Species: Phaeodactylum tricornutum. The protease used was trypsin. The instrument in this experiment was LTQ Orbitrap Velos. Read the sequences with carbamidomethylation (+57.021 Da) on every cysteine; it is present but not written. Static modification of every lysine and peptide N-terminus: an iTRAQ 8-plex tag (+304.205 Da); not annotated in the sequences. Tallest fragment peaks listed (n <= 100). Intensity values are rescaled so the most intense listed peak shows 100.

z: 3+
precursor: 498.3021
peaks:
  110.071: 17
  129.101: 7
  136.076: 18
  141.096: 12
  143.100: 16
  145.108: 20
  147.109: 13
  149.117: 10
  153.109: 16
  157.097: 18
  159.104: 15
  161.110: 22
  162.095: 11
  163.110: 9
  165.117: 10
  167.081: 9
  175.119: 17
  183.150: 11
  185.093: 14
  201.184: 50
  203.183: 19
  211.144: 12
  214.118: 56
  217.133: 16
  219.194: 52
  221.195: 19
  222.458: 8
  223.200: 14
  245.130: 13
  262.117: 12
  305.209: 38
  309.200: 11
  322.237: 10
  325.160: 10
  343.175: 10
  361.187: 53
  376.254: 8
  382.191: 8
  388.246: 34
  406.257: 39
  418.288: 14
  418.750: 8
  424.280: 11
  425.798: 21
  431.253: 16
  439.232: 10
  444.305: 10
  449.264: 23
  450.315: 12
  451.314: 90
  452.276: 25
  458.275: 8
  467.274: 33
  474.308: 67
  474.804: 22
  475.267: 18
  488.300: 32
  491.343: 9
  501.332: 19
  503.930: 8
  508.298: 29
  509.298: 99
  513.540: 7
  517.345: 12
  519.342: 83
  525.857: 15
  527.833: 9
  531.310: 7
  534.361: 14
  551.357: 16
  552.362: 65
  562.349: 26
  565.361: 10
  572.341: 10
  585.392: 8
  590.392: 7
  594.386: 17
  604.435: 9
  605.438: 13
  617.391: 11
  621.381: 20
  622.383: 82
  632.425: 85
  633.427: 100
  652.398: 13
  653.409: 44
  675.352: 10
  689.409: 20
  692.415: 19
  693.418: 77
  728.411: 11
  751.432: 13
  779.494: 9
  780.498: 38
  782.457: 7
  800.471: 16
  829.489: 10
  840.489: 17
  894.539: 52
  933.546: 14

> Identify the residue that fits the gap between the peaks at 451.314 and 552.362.
A residue mass of 101.048, that of threonine (T), matches the observed gap of 101.048.

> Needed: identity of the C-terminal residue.
It is lysine (K).

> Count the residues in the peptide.
The peptide has 8 residues.

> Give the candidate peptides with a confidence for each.
FGIAFTTK
Probability: 0.99

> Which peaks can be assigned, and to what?
* 305.209 = cleaved tag
* 424.280 = a1
* 451.314 = y1
* 452.276 = b1
* 509.298 = b2
* 552.362 = y2
* 594.386 = a3
* 622.383 = b3
* 653.409 = y3
* 693.418 = b4
* 800.471 = y4
* 840.489 = b5

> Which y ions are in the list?
y1, y2, y3 and y4.

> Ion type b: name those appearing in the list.
b1, b2, b3, b4 and b5.